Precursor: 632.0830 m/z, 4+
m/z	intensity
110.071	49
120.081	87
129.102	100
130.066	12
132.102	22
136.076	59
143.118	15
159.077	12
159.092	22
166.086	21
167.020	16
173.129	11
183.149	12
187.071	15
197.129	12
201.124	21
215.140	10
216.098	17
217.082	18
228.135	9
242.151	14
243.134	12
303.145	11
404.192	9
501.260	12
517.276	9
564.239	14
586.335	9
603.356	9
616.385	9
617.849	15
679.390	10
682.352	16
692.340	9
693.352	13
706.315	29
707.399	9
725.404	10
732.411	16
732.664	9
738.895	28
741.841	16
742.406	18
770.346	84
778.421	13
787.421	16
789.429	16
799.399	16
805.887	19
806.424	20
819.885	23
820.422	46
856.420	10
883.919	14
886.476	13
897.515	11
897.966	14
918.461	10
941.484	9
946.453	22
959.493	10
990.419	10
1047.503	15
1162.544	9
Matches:
1. DLFRYFVHREIYPGSKITHF (confidence 0.99)
Modifications: none
Theoretical neutral mass: 2524.3015 Da
Matched intensity: 34%
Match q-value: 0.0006
Protein match: Magnesium-dependent phosphatase 1 (MDP1, Q86V88)
Protein positions: 85-104
Stretches of unproven order: D1-V7, H8-E10, S15-K16
Annotation:
110.071	imm H
120.081	imm F
136.076	imm Y
166.086	y1
201.124	a2
303.145	y2
404.192	y3
517.276	y4
682.352	b10²⁺
732.411	y6
738.895	b11²⁺
787.421	b19³⁺
789.429	y7
820.422	b12²⁺
886.476	y8
941.484	b7

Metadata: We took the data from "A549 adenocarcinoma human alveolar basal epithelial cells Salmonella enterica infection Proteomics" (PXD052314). Species in the dataset: Escherichia coli and Homo sapiens. Sample conditions: strain: A549; material: cells. The workflow contained no protease digestion step. Run on Orbitrap Exploris 480, fragmented with HCD.